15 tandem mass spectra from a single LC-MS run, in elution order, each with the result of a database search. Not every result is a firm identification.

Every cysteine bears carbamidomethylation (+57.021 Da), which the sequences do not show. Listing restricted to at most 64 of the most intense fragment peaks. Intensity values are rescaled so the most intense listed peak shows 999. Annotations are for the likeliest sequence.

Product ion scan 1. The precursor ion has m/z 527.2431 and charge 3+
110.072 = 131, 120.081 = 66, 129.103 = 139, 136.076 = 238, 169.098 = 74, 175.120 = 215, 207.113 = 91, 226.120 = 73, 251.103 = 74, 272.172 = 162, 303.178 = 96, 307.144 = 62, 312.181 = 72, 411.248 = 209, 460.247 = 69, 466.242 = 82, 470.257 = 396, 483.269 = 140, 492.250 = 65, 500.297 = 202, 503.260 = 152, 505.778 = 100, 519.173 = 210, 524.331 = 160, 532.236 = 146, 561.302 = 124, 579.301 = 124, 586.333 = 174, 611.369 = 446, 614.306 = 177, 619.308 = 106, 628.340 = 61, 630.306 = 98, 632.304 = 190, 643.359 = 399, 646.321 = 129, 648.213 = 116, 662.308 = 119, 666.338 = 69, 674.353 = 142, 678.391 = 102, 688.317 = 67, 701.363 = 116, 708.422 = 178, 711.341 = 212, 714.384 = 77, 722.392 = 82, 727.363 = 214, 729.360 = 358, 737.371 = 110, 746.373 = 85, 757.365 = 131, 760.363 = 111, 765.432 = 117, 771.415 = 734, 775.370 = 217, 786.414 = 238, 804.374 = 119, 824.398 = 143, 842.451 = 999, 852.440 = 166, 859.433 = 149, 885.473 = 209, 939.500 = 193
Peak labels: none made
Putative peptide: no reliable match

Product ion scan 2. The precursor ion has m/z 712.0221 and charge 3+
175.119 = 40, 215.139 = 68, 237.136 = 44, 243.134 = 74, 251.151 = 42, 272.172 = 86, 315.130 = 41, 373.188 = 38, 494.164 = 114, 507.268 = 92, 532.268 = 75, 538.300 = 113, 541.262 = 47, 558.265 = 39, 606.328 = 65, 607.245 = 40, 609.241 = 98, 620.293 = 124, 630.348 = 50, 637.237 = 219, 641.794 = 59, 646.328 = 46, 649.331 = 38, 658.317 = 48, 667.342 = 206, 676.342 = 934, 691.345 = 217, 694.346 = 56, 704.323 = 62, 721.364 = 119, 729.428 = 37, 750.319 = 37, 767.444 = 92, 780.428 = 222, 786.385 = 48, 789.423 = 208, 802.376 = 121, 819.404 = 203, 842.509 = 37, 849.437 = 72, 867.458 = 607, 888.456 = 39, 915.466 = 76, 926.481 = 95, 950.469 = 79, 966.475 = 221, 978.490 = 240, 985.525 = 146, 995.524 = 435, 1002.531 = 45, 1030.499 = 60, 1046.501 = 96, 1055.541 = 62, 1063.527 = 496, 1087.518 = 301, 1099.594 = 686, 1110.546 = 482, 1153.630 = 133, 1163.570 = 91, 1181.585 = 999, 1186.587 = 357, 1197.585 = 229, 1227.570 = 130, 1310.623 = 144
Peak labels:
- 767.444: y6
- 251.151: b2 +HI
- 507.268: b4 +QQ
- 606.328: b5 +V
- 721.364: b6 +D
Putative peptide: HIQQVDCSGNDLEQLHIK [long shot, 30%]

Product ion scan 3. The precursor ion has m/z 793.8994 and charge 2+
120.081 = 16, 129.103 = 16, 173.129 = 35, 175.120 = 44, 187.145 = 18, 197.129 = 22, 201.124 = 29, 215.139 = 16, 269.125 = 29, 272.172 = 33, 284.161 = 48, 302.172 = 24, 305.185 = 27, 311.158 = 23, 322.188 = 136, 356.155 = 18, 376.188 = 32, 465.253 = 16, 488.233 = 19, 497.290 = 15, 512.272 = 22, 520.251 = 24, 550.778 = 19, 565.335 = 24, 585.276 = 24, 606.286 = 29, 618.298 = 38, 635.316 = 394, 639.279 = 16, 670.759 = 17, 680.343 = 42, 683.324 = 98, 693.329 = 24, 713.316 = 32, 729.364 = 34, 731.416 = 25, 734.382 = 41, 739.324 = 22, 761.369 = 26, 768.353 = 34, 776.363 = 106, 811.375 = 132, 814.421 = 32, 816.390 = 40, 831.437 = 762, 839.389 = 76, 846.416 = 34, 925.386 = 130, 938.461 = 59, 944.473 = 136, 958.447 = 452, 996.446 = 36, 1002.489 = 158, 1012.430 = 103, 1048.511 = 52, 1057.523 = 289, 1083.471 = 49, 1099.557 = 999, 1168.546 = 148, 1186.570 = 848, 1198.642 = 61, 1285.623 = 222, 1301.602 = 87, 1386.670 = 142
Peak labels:
- 175.120: y1 +R
- 683.324: y5
- 811.375: y6 +Q
- 958.447: y7 +F
- 1057.523: y8 +V
- 1186.570: y9 +E
- 1285.623: y10 +V
- 1386.670: y11 +T
- 201.124: b2 +SL
- 302.172: b3 +T
- 520.251: y8-H2O++
- 1168.546: y9-H2O
- 585.276: y9-NH3++
- 284.161: b3-H2O
- 512.272: b5-H2O
- 173.129: a2
- 376.188: int EVF
- 120.081: Imm-F
Putative peptide: SLTVEVFQNQHER [very likely, 95%]
Formula: C68H107N21O23 | Mass error: -0.4 ppm
Likely interfering peptide: LTADSPGNPVPTDFR, charge 2, m/z 793.89; its peaks: b2 215.139, y2 322.188, b5 488.233, y5 635.316, y6 734.382, y7 831.437, y10 1099.557

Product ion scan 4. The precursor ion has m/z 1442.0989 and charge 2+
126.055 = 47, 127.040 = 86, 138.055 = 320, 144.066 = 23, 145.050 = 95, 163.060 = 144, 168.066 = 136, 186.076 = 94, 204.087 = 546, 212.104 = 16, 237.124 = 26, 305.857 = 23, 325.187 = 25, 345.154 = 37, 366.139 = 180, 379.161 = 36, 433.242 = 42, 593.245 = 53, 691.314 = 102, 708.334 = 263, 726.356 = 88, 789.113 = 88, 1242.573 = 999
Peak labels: none made
Putative peptide: not identified

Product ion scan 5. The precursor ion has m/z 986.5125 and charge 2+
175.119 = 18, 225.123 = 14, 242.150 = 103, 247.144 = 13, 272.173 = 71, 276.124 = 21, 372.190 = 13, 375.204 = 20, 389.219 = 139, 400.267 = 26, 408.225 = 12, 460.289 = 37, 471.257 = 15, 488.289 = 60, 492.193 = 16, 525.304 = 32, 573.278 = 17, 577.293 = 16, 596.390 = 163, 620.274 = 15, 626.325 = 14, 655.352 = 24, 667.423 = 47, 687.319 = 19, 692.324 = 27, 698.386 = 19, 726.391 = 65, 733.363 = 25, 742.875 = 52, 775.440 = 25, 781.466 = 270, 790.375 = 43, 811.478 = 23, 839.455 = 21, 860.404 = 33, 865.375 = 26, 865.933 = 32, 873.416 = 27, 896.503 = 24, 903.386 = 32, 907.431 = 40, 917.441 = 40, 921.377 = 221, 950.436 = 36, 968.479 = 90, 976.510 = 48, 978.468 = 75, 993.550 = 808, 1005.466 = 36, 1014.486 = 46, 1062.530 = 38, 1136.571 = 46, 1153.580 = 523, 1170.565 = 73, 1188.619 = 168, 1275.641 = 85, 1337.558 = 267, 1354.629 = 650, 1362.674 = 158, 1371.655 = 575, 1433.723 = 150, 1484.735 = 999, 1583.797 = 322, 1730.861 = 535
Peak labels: none made
Putative peptide: no reliable match

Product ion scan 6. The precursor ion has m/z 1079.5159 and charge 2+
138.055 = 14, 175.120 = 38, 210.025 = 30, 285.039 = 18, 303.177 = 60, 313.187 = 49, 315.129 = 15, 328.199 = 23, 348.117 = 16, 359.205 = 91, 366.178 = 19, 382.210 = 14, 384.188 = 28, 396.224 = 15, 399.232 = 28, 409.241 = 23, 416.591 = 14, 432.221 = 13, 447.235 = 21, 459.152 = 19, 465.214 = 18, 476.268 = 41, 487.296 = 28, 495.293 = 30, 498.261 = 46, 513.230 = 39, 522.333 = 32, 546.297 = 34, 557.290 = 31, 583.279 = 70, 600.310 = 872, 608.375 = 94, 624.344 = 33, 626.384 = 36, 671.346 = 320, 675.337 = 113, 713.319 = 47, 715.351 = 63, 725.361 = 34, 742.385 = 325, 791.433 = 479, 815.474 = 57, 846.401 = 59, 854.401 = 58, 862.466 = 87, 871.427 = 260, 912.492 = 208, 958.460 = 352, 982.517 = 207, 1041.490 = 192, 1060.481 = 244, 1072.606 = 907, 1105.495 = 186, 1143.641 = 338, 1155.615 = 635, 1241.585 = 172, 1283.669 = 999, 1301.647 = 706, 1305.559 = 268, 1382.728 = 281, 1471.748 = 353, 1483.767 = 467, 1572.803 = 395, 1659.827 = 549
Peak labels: none made
Putative peptide: unidentified
A peptide near this m/z would explain some peaks: QALLLSLQDYSGQPASQEAEM[Oxidation]SEAAPAEQR, charge 3, m/z 1078.85; its peaks: y1 175.120, y2 303.177, b3 313.187, y3 432.221, y5 600.310, b6 626.384, y6 671.346, y7 742.385, y8 871.427, y9 958.460, y10 1105.495

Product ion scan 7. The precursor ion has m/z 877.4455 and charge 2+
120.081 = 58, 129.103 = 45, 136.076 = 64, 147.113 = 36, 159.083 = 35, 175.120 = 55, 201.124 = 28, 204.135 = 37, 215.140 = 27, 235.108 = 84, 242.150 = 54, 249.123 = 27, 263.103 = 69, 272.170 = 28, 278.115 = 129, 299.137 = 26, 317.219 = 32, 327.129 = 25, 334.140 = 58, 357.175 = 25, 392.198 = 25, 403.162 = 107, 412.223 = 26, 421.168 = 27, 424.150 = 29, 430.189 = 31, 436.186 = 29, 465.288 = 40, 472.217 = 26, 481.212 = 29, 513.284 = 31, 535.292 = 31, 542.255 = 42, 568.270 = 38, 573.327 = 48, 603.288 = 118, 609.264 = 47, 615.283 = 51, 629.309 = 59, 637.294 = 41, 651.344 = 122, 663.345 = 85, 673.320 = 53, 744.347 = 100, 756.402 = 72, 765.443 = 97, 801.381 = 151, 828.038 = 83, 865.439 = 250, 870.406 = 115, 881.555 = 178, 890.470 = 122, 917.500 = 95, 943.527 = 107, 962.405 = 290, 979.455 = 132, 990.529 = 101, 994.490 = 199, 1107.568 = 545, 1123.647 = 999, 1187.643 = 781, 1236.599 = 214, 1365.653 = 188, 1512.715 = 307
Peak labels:
- 175.120: y1 +R
- 651.344: y5
- 865.439: y7 +VD
- 994.490: y8 +E
- 1107.568: y9 +L
- 1236.599: y10 +E
- 1365.653: y11 +E
- 1512.715: y12 +F
- 242.150: b2 +LQ
- 120.081: Imm-F
- 136.076: Imm-Y
Putative peptide: LQFEELEVDYEAIR [very likely, 90%]
Formula: C79H120N18O27 | Mass error: +11.1 ppm

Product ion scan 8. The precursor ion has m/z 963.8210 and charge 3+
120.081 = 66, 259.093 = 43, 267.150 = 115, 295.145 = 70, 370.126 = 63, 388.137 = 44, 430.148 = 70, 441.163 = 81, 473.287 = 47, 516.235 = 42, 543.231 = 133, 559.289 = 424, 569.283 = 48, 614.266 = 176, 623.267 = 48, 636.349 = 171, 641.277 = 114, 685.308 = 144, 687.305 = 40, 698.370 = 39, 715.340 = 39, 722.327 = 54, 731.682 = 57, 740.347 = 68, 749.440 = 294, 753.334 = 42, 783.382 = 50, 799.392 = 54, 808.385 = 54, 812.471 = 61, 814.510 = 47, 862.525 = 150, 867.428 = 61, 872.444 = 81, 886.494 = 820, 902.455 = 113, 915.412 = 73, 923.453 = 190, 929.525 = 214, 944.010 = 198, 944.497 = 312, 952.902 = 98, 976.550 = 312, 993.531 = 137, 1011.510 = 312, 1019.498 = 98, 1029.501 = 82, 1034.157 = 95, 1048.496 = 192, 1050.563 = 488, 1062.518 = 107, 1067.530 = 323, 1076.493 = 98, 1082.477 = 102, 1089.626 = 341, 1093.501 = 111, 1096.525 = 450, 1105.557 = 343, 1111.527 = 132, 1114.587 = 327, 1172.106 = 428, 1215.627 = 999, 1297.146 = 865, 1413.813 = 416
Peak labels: none made
Putative peptide: none found

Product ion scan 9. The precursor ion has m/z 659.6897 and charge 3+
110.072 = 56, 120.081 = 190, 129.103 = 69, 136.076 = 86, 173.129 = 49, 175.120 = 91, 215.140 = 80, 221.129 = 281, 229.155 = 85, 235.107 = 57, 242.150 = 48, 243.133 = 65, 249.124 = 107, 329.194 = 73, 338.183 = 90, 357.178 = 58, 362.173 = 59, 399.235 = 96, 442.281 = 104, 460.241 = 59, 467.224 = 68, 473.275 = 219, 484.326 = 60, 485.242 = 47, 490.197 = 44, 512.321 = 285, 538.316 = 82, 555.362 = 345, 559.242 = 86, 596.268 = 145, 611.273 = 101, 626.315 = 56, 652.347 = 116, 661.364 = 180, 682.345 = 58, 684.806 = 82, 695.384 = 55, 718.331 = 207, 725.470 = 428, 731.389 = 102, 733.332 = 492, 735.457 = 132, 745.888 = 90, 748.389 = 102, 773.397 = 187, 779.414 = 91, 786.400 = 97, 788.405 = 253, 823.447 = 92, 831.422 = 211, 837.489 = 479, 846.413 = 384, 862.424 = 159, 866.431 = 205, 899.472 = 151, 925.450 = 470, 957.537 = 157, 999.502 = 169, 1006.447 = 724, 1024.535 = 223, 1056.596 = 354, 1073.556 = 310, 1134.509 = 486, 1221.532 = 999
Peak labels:
- 473.275: y5
- 788.405: y7 +EW
- 925.450: y8 +H
- 1024.535: y9 +V
- 243.133: b2 +LE
- 357.178: b3 +N
- 129.103: y1-H2O
- 745.888: y13-NH3++
- 215.140: a2
- 110.072: Imm-H
Putative peptide: LENLQELLVHEWPAGTK [very likely, 85%]
Formula: C90H141N23O27 | Mass error: +5.3 ppm
Likely interfering peptide: TFVDFFSQCLHEEYR, charge 3, m/z 659.97; its peaks: y1 175.120, b2 249.124, y2 338.183, y3 467.224, y4 596.268, y5 733.332, y6 846.413, y7 1006.447, y8 1134.509, y9 1221.532

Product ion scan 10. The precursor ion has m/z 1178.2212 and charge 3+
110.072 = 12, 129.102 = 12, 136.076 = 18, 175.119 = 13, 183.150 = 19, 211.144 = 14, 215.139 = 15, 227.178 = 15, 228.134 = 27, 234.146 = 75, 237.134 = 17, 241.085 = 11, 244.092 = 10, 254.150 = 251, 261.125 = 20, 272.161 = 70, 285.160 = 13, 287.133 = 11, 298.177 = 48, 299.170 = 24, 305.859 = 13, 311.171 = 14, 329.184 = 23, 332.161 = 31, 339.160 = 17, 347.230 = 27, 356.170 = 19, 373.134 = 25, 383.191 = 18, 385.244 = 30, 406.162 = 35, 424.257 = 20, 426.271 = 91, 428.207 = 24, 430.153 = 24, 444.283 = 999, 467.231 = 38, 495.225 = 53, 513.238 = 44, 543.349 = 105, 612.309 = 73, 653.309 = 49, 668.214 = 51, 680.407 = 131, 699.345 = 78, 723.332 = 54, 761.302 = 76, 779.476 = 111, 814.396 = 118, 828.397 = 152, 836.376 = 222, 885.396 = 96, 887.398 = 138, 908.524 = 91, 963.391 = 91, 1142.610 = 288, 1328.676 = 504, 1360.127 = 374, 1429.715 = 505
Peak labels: none made
Putative peptide: no peptide assigned

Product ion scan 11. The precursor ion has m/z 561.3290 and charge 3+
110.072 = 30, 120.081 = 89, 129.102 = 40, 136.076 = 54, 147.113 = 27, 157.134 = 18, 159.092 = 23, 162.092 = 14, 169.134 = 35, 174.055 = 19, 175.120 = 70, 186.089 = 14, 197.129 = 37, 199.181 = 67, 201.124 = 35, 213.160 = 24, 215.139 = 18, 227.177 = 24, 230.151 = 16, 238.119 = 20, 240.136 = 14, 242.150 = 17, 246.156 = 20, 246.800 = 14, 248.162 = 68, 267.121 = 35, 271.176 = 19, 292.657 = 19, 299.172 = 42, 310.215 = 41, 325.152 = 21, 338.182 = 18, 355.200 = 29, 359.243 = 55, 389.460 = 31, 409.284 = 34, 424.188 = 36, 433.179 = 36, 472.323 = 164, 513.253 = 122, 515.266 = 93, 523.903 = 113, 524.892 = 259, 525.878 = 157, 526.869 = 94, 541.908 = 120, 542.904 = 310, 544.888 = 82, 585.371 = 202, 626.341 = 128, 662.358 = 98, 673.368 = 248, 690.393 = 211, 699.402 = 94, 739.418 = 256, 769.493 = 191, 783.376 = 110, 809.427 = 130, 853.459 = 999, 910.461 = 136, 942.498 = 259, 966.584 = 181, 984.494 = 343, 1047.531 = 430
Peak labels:
- 147.113: y1 +K
- 248.162: y2 +T
- 662.358: y5 +WID
- 809.427: y6 +F
- 910.461: y7 +T
- 1047.531: y8 +H
- 227.177: b2 +LL
- 129.102: y1-H2O
- 230.151: y2-H2O
- 515.266: y8-H2O++
- 199.181: a2
- 110.072: Imm-H
- 120.081: Imm-F
- 159.092: Imm-W
Putative peptide: LLPVLVHTFWIDTK [very likely, 90%]
Formula: C83H128N18O19 | Mass error: +2.9 ppm

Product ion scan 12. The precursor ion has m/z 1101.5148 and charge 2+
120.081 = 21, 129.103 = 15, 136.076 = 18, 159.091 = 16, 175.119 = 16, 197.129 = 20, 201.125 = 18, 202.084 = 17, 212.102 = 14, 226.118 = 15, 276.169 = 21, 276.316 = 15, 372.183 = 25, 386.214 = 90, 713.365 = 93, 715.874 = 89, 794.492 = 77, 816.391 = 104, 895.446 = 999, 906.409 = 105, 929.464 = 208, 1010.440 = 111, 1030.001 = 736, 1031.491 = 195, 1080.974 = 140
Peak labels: none made
Putative peptide: no reliable match

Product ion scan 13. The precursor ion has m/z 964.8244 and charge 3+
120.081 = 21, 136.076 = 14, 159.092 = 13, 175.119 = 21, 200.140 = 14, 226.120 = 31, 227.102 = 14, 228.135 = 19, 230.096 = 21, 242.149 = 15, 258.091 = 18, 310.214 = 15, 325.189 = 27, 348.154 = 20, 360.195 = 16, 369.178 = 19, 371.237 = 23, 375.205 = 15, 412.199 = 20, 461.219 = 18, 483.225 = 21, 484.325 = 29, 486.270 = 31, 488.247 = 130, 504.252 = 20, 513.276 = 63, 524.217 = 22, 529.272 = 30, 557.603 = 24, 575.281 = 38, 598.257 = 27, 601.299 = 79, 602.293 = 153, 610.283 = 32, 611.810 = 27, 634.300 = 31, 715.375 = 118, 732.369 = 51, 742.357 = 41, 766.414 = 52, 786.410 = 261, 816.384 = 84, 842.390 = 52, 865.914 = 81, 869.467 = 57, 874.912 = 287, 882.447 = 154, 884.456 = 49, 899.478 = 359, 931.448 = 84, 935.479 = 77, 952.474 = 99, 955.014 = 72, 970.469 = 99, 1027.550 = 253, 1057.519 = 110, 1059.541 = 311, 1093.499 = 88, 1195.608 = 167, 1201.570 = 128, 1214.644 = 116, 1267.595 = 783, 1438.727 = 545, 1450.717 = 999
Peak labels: none made
Putative peptide: no reliable match
A peptide near this m/z would explain some peaks: SDRIEPLTFYLDPQWQLALNPSER, charge 3, m/z 963.49; its peaks: y1 175.119, y4 488.247, y5 602.293, y6 715.375, y7 786.410, y9 1027.550, b9 1059.541, b12 1450.717

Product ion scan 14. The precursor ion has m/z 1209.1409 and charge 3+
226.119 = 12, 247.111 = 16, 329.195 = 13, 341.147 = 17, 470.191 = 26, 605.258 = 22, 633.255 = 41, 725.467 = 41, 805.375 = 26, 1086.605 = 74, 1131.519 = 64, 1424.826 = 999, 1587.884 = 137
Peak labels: none made
Putative peptide: no reliable match

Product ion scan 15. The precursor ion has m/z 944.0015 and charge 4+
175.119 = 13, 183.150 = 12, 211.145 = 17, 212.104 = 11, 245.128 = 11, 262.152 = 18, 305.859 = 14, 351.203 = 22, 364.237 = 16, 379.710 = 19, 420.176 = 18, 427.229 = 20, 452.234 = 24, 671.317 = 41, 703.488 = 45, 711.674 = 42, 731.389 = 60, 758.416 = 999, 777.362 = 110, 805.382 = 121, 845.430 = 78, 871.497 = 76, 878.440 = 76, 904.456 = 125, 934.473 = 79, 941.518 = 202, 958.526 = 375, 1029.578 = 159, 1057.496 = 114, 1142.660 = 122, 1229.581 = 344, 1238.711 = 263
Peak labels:
- 175.119: y1 +R
- 758.416: y8
- 379.710: y8++
- 871.497: y9 +L
- 958.526: y10 +S
- 1029.578: y11 +A
- 1142.660: y12 +L
- 671.317: b12++
- 941.518: y10-NH3
- 1238.711: y13-NH3
- 183.150: int PL-CO
- 211.145: int PL
Putative peptide: SDREKDDELGPVIAGPPAGASSPLASLLASLPASASLGR [toss-up, 60%]

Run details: The study's record names Homo sapiens and Toxoplasma gondii RH. Conditions of this sample: strain: RH AP2XII-1 mAID / AP2XI-2 mAID; material: infected human foreskin fibroblast cells; genotype: AP2XII-1 and AP2XI-2 conditional double knockdown (auxin-inducible degron); treatment: indole-3-acetic acid (AP2 depletion); time: 48 h; medium: DMEM with 10% fetal bovine serum. The sample was digested using trypsin. Instrument of acquisition: Q Exactive HF.